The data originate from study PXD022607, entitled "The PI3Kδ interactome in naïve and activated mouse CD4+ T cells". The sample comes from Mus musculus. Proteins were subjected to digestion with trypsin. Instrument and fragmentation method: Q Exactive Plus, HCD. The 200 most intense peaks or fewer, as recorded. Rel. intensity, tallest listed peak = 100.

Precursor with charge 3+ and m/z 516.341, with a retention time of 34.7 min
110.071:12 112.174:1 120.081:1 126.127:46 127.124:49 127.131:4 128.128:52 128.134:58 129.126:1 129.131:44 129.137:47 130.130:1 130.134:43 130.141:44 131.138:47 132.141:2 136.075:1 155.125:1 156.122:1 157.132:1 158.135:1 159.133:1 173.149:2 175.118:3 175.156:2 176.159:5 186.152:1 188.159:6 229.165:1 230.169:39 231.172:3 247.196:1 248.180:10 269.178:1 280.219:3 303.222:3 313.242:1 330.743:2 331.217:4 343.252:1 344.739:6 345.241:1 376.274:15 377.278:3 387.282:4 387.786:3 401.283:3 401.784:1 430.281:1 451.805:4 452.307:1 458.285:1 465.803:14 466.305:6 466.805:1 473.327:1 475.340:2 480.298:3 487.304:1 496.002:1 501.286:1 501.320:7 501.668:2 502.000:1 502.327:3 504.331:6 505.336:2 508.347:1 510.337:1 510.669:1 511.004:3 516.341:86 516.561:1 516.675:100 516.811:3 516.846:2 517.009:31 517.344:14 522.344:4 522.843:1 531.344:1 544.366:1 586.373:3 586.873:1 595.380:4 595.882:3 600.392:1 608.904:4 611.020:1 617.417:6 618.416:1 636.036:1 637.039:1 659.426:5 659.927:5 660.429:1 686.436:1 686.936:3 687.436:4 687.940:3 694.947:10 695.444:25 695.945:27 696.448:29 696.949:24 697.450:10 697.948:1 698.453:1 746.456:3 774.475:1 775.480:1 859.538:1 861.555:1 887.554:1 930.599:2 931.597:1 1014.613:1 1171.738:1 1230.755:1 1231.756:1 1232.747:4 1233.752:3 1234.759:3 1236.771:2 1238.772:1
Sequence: [TMT6plex]-TK[TMT6plex]LELQK[TMT6plex] [moderate] or [TMT6plex]-TK[TMT6plex]LEIQK[TMT6plex] [very weak]
Observed mass: 1546.001 Da
Fragment matches (first sequence): reporter = 126.127, reporter = 127.124, reporter = 127.131, reporter = 128.128, reporter = 128.134, reporter = 129.126, reporter = 129.131, reporter = 129.137, reporter = 130.130, reporter = 130.134, reporter = 130.141, reporter = 131.138, reporter 13C = 132.141, tag ion = 230.169, tag ion 13C = 231.172, a1 = 303.222, b1 = 331.217, b2(2+) = 344.739, b2(2+) 13C = 345.241, y1 = 376.274, y1 13C = 377.278, b3(2+) = 401.283, b3(2+) 13C = 401.784, b4(2+) = 465.803, b4(2+) 13C = 466.305, b4(2+) 13C2 = 466.805, y2-NH3 = 487.304, y2 = 504.331, y2 13C = 505.336, precursor-H2O(3+) = 510.337, precursor-NH3(3+) = 510.669, precursor(3+) = 516.341, precursor(3+) 13C = 516.675, precursor(3+) 13C2 = 517.009, precursor(3+) 13C3 = 517.344, b5(2+) = 522.344, b5(2+) 13C = 522.843, b6(2+) = 586.373, b6(2+) 13C = 586.873, y3-NH3 = 600.392, y6(2+) = 608.904, y3 = 617.417, y3 13C = 618.416, y4 = 746.456, y5 = 859.538, b4 = 930.599, b4 13C = 931.597, b6 = 1171.738